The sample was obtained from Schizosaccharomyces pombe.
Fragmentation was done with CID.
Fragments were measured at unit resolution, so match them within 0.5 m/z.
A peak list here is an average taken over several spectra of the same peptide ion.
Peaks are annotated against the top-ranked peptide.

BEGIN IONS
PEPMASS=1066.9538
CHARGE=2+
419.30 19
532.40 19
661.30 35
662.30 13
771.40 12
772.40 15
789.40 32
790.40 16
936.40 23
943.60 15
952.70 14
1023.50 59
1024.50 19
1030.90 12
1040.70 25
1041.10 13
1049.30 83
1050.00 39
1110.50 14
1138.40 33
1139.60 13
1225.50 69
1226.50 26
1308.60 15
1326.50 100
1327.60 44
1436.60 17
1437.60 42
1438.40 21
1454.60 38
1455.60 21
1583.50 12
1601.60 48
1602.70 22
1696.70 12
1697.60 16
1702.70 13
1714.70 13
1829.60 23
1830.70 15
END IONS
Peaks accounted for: 419.30 y3 +DER, 661.30 y5 +EL, 789.40 y6 +Q, 936.40 y7 +F, 1023.50 y8 +S, 1138.40 y9 +D, 1225.50 y10 +S, 1326.50 y11 +T, 1454.60 y12 +Q, 1702.70 y14 +TF, 952.70 y16^2 +NS, 1110.50 b10, 1714.70 b15, 1829.60 b16 +D, 771.40 y6-H2O, 772.40 y6-NH3, 1308.60 y11-H2O, 1436.60 y12-H2O, 1437.60 y12-NH3, 943.60 y16-H2O^2, 1583.50 b14-H2O, 1696.70 b15-H2O, 1697.60 b15-NH3, 532.40 y4 or b5, 1601.60 y13 or b14, 1024.50 y8 iso1, 1139.60 y9 iso1, 1226.50 y10 iso1, 1327.60 y11 iso1, 1438.40 y12-NH3 iso1, 1830.70 b16 iso1
Plausible peptides:
1. NDNSTFQTSDSFQELDER (firm)
Modified residues: none; Calculated mass: 2131.8930 Da; From protein: Vacuolar transporter chaperone complex subunit 4 (vtc4, P78810)